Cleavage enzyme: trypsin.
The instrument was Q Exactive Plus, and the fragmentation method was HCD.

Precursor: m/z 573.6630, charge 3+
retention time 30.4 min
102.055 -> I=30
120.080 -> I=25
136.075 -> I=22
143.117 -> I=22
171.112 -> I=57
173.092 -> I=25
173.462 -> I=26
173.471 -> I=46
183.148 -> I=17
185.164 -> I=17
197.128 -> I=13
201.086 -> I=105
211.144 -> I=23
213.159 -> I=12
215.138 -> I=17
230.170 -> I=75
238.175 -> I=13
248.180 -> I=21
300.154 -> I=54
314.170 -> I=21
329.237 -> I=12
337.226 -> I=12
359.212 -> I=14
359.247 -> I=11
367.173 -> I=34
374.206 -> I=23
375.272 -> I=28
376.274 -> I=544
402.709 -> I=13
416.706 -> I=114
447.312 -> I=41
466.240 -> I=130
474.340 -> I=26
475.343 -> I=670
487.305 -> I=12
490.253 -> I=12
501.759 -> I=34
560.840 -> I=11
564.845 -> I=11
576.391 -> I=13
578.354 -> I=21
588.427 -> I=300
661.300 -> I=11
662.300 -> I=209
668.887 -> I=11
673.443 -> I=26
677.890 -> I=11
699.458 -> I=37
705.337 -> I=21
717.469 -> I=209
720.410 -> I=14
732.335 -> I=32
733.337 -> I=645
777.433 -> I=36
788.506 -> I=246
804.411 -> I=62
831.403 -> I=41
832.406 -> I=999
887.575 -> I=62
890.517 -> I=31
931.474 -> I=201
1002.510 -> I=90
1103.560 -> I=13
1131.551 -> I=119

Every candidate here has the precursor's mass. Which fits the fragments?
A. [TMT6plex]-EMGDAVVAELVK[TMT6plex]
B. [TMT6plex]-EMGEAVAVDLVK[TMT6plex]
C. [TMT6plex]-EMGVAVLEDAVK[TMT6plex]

Answer A: [TMT6plex]-EMGDAVVAELVK[TMT6plex].

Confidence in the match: confident, 99%
Ions assigned: 376.274 [y1]; 475.343 [y2]; 238.175 [y2^2]; 588.427 [y3]; 717.469 [y4]; 788.506 [y5]; 887.575 [y6]; 359.212 [b1]; 490.253 [b2]; 662.300 [b4]; 733.337 [b5]; 832.406 [b6]; 931.474 [b7]; 1002.510 [b8]; 1131.551 [b9]; 359.247 [y1-NH3]; 699.458 [y4-H2O]; 705.337 [a5]; 804.411 [a6]; 1103.560 [a9]; 143.117 [internal-AV-CO]; 171.112 [internal-AV]; 173.092 [internal-AE-CO]; 185.164 [internal-LV-CO]; 201.086 [internal-AE]; 213.159 [internal-LV]; 300.154 [internal-VAE]; 314.170 [internal-AEL]; 102.055 [immonium E]; 230.170 [intact tag]